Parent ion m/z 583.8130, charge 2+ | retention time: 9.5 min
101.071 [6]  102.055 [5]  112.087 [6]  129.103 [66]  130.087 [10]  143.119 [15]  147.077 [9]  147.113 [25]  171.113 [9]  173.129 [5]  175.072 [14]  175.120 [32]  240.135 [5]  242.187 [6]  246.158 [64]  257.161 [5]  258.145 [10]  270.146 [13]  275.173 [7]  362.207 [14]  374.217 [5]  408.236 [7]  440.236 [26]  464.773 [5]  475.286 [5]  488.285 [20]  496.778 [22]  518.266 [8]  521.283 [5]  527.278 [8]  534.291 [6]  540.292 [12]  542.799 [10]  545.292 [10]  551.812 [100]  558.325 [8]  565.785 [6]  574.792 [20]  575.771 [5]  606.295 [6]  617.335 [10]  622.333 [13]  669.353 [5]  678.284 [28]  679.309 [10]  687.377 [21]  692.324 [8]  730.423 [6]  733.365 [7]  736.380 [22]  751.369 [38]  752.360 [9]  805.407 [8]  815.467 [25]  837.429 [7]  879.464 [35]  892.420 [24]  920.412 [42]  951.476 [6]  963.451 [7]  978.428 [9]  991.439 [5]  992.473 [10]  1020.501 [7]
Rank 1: SSIKEM(ox)LSQK - high, 99%
Modifications: oxidation on M6; Formula: C48H87N13O18S; Monoisotopic mass: 1165.6013 Da; Precursor mass error: +8.7 ppm; Share of listed intensity explained: 54%; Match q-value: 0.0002; Measured neutral mass: 1165.611 Da; Residues the ladder does not order: none
Peaks accounted for:
101.071 [6] [immonium Q]  102.055 [5] [immonium E]  112.087 [6] [?]  129.103 [66] [y1-H2O]  130.087 [10] [y1-NH3]  143.119 [15] [?]  147.077 [9] [a2]  147.113 [25] [y1]  171.113 [9] [?]  173.129 [5] [?]  175.072 [14] [b2]  175.120 [32] [?]  240.135 [5] [?]  242.187 [6] [?]  246.158 [64] [?]  257.161 [5] [y2-H2O]  258.145 [10] [y2-NH3]  270.146 [13] [b3-H2O]  275.173 [7] [y2]  362.207 [14] [y3]  374.217 [5] [?]  408.236 [7] [y7-CH4SO++]  440.236 [26] [y7++]  464.773 [5] [?]  475.286 [5] [y4]  488.285 [20] [?]  496.778 [22] [y8++]  518.266 [8] [internal IKEM(ox)]  521.283 [5] [?]  527.278 [8] [b5-H2O]  534.291 [6] [?]  540.292 [12] [y9++]  542.799 [10] [?]  545.292 [10] [b5]  551.812 [100] [parent-CH4SO++]  558.325 [8] [y5-CH4SO]  565.785 [6] [?]  574.792 [20] [?]  575.771 [5] [?]  606.295 [6] [?]  617.335 [10] [?]  622.333 [13] [y5]  669.353 [5] [?]  678.284 [28] [?]  679.309 [10] [?]  687.377 [21] [?]  692.324 [8] [b6]  730.423 [6] [?]  733.365 [7] [y6-H2O]  736.380 [22] [?]  751.369 [38] [y6]  752.360 [9] [?]  805.407 [8] [b7]  815.467 [25] [y7-CH4SO]  837.429 [7] [?]  879.464 [35] [y7]  892.420 [24] [?]  920.412 [42] [?]  951.476 [6] [?]  963.451 [7] [?]  978.428 [9] [?]  991.439 [5] [?]  992.473 [10] [?]  1020.501 [7] [b9]
Likely also present: ESNTGGTFAQR (2+), giving y1 175.12, y3 374.22, y4 521.28, y7 736.38, y8 837.43

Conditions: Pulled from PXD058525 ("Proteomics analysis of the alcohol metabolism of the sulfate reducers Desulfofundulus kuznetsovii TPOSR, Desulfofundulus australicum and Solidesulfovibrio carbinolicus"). The digestion used trypsin. The instrument was Orbitrap Exploris 480, and the fragmentation method was HCD.